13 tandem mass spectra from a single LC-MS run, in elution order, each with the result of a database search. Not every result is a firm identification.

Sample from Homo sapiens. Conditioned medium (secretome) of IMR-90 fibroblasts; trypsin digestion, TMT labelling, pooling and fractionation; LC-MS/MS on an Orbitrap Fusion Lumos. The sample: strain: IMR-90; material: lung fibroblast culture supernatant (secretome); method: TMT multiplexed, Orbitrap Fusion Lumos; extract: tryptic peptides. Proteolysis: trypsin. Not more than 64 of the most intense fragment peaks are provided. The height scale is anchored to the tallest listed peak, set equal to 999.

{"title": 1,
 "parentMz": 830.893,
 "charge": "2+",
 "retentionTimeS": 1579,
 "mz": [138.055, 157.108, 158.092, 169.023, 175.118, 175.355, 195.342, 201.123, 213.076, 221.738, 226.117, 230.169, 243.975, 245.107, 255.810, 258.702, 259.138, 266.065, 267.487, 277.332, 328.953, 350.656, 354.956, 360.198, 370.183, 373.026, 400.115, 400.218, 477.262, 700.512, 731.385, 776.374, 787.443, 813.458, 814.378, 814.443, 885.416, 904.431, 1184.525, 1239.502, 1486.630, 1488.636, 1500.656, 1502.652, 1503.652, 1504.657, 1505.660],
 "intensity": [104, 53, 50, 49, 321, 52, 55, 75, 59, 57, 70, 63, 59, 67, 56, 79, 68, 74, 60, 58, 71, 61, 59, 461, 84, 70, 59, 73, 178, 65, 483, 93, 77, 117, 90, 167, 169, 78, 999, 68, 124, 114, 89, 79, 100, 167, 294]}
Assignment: (tmtpro)-GDP(ox)GEAGPQGDQGR (confidence 0.40)
Precursor neutral mass: 1659.771 Da
Fragment assignments:
157.108 y1-H2O+
158.092 y1-NH3+
175.118 y1+
226.117 internal PQ
360.198 y3+
477.262 b2+
776.374 b5+
814.378 y8+
885.416 y9+
904.431 b7+
1184.525 y12+

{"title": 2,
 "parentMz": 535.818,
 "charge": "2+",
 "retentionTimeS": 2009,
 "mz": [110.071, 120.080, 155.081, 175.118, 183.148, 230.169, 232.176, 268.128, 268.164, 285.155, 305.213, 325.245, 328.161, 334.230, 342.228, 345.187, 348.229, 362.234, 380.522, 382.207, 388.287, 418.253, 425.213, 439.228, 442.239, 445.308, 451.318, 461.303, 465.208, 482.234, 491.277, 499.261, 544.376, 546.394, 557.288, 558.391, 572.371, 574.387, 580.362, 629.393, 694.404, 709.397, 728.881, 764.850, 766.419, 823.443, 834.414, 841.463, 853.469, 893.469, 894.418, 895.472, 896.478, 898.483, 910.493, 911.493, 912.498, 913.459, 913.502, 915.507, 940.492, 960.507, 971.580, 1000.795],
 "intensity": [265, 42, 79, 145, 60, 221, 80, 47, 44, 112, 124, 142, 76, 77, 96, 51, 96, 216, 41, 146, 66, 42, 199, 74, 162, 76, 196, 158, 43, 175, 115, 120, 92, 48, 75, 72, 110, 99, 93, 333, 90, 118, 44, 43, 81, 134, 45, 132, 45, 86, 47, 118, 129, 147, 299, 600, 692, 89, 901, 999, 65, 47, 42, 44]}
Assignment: (tmtpro)-GPIGPP(ox)GR (confidence 0.65)
Precursor neutral mass: 1069.621 Da
Fragment assignments:
175.118 y1+
305.213 cleaved tag
328.161 y3-NH3+
345.187 y3+
362.234 b1+
425.213 y4-NH3+
442.239 y4+
482.234 y5-NH3+
499.261 y5+
544.376 a3+
572.371 b3+
629.393 b4+
709.397 y7+

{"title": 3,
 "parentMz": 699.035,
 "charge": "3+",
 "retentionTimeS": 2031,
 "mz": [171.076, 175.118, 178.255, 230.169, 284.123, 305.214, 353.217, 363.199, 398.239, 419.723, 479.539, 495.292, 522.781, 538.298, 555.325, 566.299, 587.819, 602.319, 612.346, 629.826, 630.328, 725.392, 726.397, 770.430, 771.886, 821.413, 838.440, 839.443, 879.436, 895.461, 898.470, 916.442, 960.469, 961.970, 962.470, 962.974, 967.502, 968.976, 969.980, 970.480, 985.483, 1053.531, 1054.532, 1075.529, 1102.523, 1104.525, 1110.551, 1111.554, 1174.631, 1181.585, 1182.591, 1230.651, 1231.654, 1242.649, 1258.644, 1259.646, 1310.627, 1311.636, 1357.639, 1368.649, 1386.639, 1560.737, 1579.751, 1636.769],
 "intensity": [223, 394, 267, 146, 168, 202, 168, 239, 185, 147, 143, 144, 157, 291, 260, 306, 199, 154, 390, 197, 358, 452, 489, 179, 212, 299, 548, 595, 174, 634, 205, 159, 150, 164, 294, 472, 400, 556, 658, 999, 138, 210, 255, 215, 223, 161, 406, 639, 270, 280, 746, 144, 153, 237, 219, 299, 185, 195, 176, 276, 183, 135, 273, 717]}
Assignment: (tmtpro)-GDQGLPGDRGP(ox)P(ox)GPP(ox)GIR (confidence 0.35)
Precursor neutral mass: 2094.083 Da
Fragment assignments:
175.118 y1+
305.214 cleaved tag
363.199 y7++
419.723 y8++
538.298 y5-NH3+
555.325 y5+
612.346 y6+
725.392 y7+
821.413 y8-NH3+
838.440 y8+
895.461 y9+

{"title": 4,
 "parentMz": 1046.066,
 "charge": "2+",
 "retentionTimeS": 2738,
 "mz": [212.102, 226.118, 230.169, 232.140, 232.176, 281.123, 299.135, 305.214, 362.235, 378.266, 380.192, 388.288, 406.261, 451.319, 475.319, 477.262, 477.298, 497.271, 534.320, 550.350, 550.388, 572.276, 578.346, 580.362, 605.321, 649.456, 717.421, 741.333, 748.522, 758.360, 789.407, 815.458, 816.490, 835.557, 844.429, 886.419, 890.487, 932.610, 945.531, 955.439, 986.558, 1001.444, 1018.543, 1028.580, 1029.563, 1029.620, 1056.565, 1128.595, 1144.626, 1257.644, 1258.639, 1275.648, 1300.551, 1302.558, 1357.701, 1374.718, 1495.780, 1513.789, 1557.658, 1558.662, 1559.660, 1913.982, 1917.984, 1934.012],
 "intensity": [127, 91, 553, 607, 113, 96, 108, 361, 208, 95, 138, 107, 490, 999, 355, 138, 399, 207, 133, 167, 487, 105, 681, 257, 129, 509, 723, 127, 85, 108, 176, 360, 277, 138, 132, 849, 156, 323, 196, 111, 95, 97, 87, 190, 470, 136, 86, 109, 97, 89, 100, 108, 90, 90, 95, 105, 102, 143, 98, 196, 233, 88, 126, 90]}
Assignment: (tmtpro)-TATP(ox)QQAQEVHEK(tmtpro) (confidence 0.70)
Precursor neutral mass: 2090.117 Da
Fragment assignments:
305.214 cleaved tag
378.266 a1+
406.261 b1+
451.319 y1+
477.298 b2+
550.350 a3+
578.346 b3+
580.362 y2+
717.421 y3+
816.490 y4+
945.531 y5+
1018.543 b7+
1056.565 y6-NH3+
1128.595 b8-H2O+
1144.626 y7+
1257.644 b9-H2O+
1258.639 b9-H2O+ M+1
1275.648 b9+
1357.701 b10-NH3+
1374.718 b10+
1495.780 y10-H2O+
1513.789 y10+

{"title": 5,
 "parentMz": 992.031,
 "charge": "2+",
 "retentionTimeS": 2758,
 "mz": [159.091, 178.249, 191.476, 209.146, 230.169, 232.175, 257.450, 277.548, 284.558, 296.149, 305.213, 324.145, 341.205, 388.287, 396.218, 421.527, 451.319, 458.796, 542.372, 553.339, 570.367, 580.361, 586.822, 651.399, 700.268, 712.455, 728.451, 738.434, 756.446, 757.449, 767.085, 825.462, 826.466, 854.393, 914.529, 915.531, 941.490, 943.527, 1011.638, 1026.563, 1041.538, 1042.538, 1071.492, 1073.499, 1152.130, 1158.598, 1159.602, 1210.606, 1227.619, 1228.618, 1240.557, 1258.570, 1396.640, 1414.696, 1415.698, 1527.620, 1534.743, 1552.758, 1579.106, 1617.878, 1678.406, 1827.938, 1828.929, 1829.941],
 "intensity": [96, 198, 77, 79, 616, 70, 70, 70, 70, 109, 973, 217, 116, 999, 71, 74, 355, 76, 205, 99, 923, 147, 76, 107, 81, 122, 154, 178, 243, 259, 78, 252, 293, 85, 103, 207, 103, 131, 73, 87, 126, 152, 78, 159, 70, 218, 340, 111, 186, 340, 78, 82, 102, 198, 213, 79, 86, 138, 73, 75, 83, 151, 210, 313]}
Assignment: K(tmtpro)HWWTDSSAEK(tmtpro) (confidence 0.90); or (tmtpro)-KHWWTDSSAEK(tmtpro) (confidence 0.10)
Modifications: a TMTpro tag on K1 and a TMTpro tag on K11
Precursor neutral mass: 1982.047 Da
Fragment assignments for the leading candidate:
159.091 imm(W)
305.213 cleaved tag
451.319 y1+
542.372 a2+
553.339 b2-NH3+
570.367 b2+
580.361 y2+
651.399 y3+
728.451 a3+
738.434 y4+
756.446 b3+
825.462 y5+
1041.538 y7+
1042.538 y7+ M+1
1158.598 b6+
1227.619 y8+

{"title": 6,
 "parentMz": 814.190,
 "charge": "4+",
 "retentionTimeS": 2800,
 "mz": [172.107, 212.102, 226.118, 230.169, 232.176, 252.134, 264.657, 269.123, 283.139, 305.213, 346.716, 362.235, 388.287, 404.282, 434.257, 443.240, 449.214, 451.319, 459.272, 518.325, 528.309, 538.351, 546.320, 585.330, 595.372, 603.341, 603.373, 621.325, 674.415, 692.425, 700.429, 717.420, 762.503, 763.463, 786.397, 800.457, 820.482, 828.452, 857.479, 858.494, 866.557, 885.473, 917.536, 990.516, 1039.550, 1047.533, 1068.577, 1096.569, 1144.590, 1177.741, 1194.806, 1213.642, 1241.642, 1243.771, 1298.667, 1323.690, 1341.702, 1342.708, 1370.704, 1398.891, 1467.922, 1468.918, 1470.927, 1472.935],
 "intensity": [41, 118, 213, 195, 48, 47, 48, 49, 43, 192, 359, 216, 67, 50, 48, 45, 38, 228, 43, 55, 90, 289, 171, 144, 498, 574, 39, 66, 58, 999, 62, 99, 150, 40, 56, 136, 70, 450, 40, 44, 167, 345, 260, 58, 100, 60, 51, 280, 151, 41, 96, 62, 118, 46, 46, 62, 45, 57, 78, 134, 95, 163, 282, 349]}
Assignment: (tmtpro)-GPSGPQGPGGPP(ox)GPK(tmtpro)GNSGEPGAPGSK(tmtpro) (confidence 0.65)
Precursor neutral mass: 3252.731 Da
Fragment assignments:
212.102 internal GPG
226.118 internal PQ
269.123 internal GPGG
283.139 internal GPQ
305.213 cleaved tag
346.716 y4++
362.235 b1+
451.319 y1+
459.272 y7++
518.325 a3+
528.309 b3-H2O+
538.351 y2+
546.320 b3+
585.330 b4-H2O+
595.372 y3+
603.341 b4+
674.415 y4-H2O+
692.425 y4+
700.429 internal P(ox)GPK(tmtpro)
763.463 y5+
800.457 a6+
820.482 y6+
828.452 b6+
857.479 a7+
885.473 b7+
917.536 y7+
1039.550 b9+
1068.577 a10+
1096.569 b10+
1213.642 y21++

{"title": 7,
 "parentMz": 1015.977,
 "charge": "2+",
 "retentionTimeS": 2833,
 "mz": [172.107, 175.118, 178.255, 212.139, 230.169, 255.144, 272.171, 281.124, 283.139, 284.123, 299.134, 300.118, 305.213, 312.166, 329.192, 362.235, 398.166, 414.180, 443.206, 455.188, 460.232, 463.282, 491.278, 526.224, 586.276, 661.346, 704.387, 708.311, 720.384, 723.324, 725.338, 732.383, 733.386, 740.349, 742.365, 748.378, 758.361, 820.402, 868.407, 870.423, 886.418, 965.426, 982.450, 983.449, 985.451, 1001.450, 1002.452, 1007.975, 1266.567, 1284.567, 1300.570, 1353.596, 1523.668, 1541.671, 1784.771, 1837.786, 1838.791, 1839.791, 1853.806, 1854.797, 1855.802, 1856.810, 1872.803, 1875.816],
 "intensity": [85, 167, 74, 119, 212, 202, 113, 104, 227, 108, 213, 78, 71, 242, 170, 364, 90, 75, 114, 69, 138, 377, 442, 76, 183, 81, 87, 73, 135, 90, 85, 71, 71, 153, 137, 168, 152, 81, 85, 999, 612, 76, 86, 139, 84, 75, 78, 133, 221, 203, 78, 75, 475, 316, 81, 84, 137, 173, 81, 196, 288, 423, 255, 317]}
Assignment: (tmtpro)-GEP(ox)GSPGENGAP(ox)GQMGPR (confidence 0.50); or (tmtpro)-GEP(ox)GSP(ox)GENGAPGQMGPR (confidence 0.25)
Precursor neutral mass: 2029.939 Da
Fragment assignments for the leading candidate:
175.118 y1+
255.144 y2-NH3+
272.171 y2+
284.123 internal PGE
299.134 internal P(ox)GQ
300.118 internal EP(ox)G
305.213 cleaved tag
312.166 y3-NH3+
329.192 y3+
362.235 b1+
398.166 internal PGEN
414.180 internal QMGP
443.206 y4-NH3+
455.188 internal PGENG
460.232 y4+
463.282 a2+
491.278 b2+
526.224 internal PGENGA
661.346 b4+
720.384 a5+
748.378 b5+
758.361 y7+
886.418 y9+

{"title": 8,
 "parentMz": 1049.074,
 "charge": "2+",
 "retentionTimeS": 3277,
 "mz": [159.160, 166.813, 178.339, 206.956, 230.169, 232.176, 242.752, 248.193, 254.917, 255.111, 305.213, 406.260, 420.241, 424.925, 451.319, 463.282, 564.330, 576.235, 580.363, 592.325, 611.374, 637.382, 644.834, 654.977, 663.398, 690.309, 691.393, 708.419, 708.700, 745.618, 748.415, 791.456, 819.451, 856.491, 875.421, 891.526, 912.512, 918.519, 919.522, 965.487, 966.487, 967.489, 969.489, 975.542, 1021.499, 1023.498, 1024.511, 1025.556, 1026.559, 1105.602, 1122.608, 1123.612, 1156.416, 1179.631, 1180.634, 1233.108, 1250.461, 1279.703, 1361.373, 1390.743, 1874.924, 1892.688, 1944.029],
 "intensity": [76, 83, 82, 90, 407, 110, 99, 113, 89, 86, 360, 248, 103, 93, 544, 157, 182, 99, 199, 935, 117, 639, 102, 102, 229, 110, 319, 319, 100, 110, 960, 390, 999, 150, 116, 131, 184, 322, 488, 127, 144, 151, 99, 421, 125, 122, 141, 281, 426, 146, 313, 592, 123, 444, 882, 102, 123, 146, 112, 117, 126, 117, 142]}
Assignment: (tmtpro)-TGEVGAVGPP(ox)GFAGEK(tmtpro) (confidence 0.75)
Precursor neutral mass: 2096.133 Da
Fragment assignments:
305.213 cleaved tag
406.260 b1+
451.319 y1+
463.282 b2+
564.330 a3+
580.363 y2+
592.325 b3+
637.382 y3+
663.398 a4+
691.393 b4+
708.419 y4+
748.415 b5+
791.456 a6+
819.451 b6+
912.512 y6+
918.519 b7+
975.542 b8+
1025.556 y7+
1122.608 y8+
1179.631 y9+

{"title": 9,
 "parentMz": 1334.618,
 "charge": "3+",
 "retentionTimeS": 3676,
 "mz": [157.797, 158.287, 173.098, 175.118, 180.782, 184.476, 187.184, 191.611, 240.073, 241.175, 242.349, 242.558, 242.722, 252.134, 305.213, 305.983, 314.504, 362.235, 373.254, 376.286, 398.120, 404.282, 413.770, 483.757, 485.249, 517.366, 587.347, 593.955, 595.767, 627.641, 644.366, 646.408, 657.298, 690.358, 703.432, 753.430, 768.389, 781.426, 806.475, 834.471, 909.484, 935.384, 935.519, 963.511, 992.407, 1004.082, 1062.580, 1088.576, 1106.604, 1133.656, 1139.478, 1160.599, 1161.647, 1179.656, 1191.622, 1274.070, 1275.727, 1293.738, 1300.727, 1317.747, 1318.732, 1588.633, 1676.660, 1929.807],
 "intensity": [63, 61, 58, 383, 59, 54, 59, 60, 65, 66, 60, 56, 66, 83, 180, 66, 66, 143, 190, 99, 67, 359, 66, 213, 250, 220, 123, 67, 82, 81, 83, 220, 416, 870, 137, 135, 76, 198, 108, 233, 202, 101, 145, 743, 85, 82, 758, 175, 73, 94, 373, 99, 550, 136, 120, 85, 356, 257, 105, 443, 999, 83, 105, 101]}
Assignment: no confident match
Precursor neutral mass: 4000.832 Da

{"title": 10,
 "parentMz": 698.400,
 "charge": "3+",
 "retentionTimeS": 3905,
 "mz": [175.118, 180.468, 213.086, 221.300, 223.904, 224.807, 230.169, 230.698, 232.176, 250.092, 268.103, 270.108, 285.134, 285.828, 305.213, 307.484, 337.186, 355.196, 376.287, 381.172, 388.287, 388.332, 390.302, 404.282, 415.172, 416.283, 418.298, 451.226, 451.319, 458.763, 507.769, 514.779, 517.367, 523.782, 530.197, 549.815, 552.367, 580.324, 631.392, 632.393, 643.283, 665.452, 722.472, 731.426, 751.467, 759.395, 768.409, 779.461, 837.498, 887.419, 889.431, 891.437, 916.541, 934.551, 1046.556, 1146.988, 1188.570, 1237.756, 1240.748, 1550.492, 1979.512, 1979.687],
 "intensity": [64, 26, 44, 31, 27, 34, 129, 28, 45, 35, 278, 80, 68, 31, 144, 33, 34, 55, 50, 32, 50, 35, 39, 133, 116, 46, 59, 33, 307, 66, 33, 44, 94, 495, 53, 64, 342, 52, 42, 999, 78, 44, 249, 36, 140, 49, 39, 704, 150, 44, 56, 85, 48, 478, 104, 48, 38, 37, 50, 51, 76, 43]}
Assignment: not identified
Precursor neutral mass: 2092.178 Da

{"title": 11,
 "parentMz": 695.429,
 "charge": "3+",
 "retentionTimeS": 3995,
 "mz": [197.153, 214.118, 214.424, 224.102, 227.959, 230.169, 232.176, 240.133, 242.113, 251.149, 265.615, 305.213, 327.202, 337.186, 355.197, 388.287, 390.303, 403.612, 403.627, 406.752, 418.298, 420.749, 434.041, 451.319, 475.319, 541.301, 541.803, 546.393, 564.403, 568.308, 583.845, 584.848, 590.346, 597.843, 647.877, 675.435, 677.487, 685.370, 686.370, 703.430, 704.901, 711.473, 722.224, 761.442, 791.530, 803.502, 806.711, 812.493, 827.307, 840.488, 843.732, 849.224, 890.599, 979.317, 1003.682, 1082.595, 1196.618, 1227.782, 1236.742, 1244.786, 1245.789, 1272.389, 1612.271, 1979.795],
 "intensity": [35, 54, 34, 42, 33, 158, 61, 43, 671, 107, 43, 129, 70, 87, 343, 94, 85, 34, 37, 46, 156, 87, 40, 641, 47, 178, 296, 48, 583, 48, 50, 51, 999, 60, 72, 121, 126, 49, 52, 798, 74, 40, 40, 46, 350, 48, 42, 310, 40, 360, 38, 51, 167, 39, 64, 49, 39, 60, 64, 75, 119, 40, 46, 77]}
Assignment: (tmtpro)-IGDLHP(ox)QIVNLLK(tmtpro) (confidence 0.75)
Precursor neutral mass: 2083.265 Da
Fragment assignments:
214.118 internal VN
242.113 internal P(ox)Q
251.149 internal LH
305.213 cleaved tag
327.202 internal IVN
355.197 internal P(ox)QI
390.303 a1+
418.298 b1+
420.749 b5++
451.319 y1+
475.319 b2+
541.301 b7++
546.393 y2-H2O+
564.403 y2+
568.308 internal P(ox)QIVN
590.346 b3+
597.843 b8++
675.435 a4+
677.487 y3+
703.430 b4+
791.530 y4+
812.493 a5+
840.488 b5+
890.599 y5+
1003.682 y6+
1244.786 y8+

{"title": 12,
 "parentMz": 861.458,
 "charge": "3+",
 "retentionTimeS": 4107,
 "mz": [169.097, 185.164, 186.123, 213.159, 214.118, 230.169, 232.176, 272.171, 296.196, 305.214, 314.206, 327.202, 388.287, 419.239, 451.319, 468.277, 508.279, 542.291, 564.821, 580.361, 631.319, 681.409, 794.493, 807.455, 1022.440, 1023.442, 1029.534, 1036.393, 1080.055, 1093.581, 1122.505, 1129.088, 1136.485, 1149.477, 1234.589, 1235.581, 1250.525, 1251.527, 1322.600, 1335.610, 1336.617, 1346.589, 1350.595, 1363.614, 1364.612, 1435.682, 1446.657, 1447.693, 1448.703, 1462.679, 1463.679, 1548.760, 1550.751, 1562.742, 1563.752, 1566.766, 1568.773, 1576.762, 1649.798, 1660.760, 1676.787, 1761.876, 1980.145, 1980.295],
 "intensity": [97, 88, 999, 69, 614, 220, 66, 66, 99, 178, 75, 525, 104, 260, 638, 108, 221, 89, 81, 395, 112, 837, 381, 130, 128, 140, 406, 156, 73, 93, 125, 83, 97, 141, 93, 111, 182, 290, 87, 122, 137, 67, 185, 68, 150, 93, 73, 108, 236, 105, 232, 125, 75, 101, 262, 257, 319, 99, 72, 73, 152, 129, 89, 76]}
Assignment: NVLVTLYERDEDNNLLTEK(tmtpro) (confidence 0.90)
Modifications: a TMTpro tag on K19
Precursor neutral mass: 2581.352 Da
Fragment assignments:
186.123 a2+
214.118 b2+
296.196 internal LVT-H2O
305.214 cleaved tag
314.206 internal LVT
327.202 b3+
451.319 y1+
580.361 y2+
681.409 y3+
794.493 y4+
1447.693 b12+
1761.876 y12-H2O+

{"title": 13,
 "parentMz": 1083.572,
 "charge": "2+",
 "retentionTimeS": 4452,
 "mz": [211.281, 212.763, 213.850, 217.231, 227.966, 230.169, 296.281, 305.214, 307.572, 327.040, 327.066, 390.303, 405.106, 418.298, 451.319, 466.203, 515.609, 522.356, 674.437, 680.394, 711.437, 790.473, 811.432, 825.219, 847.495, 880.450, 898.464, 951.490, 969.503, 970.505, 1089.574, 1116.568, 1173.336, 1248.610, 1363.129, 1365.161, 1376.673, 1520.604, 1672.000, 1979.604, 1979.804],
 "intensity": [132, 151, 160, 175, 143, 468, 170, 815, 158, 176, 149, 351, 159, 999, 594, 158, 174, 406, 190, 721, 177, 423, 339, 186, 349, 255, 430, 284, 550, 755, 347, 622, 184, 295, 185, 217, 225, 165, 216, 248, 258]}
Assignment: (tmtpro)-LFDMSAFMAGPGNAK(tmtpro) selected as M+1 (confidence 0.99)
Modifications: a TMTpro tag on the N-terminus and a TMTpro tag on K15
Precursor neutral mass: 2165.129 Da (M+1 peak)
Fragment assignments:
305.214 cleaved tag
390.303 a1+
418.298 b1+
451.319 y1+
522.356 y2+
680.394 b3+
790.473 y5+
811.432 b4+
847.495 y6+
880.450 b5-H2O+
898.464 b5+
951.490 b6-H2O+
969.503 b6+
970.505 b6+ M+1
1116.568 b7+